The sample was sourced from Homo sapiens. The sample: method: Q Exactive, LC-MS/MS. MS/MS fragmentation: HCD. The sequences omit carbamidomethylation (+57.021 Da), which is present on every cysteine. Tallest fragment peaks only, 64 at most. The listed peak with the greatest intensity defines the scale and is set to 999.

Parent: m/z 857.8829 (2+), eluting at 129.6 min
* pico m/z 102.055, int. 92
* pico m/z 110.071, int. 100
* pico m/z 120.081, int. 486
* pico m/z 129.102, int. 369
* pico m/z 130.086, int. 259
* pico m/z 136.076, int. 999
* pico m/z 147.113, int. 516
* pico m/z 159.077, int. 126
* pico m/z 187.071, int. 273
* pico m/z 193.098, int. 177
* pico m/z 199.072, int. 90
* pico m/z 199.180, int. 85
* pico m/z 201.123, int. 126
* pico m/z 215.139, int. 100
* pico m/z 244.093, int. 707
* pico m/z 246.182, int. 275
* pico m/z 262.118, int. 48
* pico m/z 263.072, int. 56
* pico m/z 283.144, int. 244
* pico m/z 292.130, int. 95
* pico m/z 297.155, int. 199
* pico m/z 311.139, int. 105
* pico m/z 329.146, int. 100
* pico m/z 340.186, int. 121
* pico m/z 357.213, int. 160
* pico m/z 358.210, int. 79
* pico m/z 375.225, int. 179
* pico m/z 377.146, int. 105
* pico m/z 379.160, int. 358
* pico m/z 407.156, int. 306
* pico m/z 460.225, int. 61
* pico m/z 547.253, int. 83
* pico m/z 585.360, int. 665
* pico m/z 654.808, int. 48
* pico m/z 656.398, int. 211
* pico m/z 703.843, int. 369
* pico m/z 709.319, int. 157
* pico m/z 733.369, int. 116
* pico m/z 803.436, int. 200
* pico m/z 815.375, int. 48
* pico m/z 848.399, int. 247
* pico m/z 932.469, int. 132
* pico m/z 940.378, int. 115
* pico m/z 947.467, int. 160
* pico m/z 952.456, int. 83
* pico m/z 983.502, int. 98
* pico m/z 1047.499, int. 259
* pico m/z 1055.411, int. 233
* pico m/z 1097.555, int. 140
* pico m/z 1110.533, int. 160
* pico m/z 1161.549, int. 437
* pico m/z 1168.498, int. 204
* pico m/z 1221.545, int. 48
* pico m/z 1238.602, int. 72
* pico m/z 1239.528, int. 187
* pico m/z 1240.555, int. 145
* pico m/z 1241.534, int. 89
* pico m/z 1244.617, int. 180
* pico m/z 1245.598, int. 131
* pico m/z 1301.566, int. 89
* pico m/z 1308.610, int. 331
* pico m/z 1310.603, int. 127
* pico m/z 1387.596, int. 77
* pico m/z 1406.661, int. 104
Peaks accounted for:
- y1 +K, 147.11
- y2 +V, 246.18
- y3 +E, 375.23
- y5 +PI, 585.36
- y6 +A, 656.40
- y7 +M[Oxidation], 803.44
- y8 +E, 932.47
- y9 +D, 1047.50
- y10 +N, 1161.55
- y11 +F, 1308.61
- y11(2+), 654.81
- b2 +DA, 187.07
- b3 +G, 244.09
- b4 +Y, 407.16
- y1-H2O, 129.10
- y1-NH3, 130.09
- y3-H2O, 357.21
- y9-CH4SO, 983.50
- y10-CH4SO, 1097.56
- y11-CH4SO, 1244.62
- a2, 159.08
- a4, 379.16
- int. FN, 262.12
- int. YF-CO, 283.14
- int. AGY, 292.13
- int. YF, 311.14
- int. PIE, 340.19
- int. FND, 377.15
- imm E, 102.06
- imm F, 120.08
- imm Y, 136.08
Plausible peptides:
#1 DAGYFNDEM[Oxidation]APIEVK - 99%
Modifications: oxidation on M9
Chemical formula: C75H111N17O27S
Theoretical neutral mass: 1713.7556 Da
Precursor mass error: -2.5 ppm
Backbone bonds with an ion: 12 of 14
From protein: 3-ketoacyl-CoA thiolase, mitochondrial (ACAA2, P42765)
Protein positions: 195-209
Observed mass: 1713.751 Da
Residues the ladder does not order: D1-A2, P11-I12